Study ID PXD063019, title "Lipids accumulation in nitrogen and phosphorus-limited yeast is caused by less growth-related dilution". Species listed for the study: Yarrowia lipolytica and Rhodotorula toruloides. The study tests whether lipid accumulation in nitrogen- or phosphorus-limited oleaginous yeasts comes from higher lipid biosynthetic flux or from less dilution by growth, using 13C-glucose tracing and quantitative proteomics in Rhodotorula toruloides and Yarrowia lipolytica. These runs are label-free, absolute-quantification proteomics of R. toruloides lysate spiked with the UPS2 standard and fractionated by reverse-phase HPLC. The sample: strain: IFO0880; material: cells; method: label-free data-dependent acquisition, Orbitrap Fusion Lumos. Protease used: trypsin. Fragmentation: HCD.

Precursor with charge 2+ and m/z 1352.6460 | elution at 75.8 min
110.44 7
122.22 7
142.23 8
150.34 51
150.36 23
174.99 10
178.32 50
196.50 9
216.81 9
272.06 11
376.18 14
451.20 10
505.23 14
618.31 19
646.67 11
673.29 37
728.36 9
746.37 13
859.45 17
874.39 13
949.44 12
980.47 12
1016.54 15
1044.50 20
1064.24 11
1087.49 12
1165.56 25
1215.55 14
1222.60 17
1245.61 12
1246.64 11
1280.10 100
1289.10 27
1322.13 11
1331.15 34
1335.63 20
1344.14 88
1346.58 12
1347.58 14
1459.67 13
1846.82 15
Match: TREGNDLYHEMIETGVIQLENDK (90%)
Elemental formula: C114H182N32O42S; Monoisotopic mass: 2703.2810 Da; Explained intensity: 33%; Cleavages seen: 10 of 22
Peaks accounted for: 376.18: y3, 505.23: y4, 618.31: y5, 746.37: y6, 859.45: y7, 673.29: b6, 949.44: b8, 1215.55: b10, 1346.58: b11, 1459.67: b12, 728.36: y6-H2O, 1344.14: parent-NH3 2+, 1347.58: b11 isotope